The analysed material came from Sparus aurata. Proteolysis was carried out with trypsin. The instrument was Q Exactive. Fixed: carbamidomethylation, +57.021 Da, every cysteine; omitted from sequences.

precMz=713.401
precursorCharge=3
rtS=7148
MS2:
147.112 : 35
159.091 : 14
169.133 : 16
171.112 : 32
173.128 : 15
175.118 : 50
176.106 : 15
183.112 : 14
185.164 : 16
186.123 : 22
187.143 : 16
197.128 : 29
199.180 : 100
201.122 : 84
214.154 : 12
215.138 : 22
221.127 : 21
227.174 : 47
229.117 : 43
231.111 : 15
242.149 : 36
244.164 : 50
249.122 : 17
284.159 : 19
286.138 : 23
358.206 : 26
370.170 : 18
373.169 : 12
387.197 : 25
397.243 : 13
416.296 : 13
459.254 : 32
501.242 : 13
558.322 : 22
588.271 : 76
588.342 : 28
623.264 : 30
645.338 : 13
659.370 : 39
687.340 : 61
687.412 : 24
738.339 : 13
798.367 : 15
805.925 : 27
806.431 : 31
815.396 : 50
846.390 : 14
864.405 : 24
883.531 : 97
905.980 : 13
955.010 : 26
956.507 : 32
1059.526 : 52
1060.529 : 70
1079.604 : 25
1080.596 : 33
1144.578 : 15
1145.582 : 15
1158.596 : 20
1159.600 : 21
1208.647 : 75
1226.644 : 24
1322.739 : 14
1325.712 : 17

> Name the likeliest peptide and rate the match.
LITSIGDIVNNDPVVGDRLK, 99%

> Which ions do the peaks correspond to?
- 199.180: a2
- 883.531: y8
- 227.174: b2
- 147.112: y1
- 956.507: y18(2+)
- 806.431: y15(2+) iso1
- 588.342: y5
- 805.925: y15(2+)
- 687.412: y6
- 1226.644: y11
- 286.138: internal-IGD
- 1325.712: y12
- 905.980: y17(2+)
- 397.243: b4-18
- 416.296: y3
- 373.169: internal-SIGD

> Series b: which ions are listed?
b2.

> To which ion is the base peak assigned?
The peak at m/z 199.180 is the ion a2, which here means the first 2 residues (LI), charge 1+, minus CO.

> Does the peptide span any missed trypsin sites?
1 found, after R18.